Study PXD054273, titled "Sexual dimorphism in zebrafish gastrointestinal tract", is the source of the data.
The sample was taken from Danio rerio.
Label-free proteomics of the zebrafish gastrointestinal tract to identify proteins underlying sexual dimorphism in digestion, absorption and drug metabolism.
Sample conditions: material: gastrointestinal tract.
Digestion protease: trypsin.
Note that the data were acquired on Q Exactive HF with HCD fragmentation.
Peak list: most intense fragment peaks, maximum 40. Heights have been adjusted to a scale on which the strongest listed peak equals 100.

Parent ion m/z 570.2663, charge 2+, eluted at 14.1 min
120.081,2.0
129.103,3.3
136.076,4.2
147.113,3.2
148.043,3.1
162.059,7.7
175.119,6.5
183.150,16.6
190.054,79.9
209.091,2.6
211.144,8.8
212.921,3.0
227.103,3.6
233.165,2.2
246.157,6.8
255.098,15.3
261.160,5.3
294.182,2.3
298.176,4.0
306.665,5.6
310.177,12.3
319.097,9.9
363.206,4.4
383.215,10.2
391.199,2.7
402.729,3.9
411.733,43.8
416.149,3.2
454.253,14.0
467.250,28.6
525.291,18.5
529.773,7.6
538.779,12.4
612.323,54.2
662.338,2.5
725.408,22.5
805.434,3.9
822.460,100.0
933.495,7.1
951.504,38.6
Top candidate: ESNFDETVAK
Assignment confidence: very low
Annotation: y1 (147.113) | y6 (662.338) | y1-H2O (129.103) | Imm-F (120.081)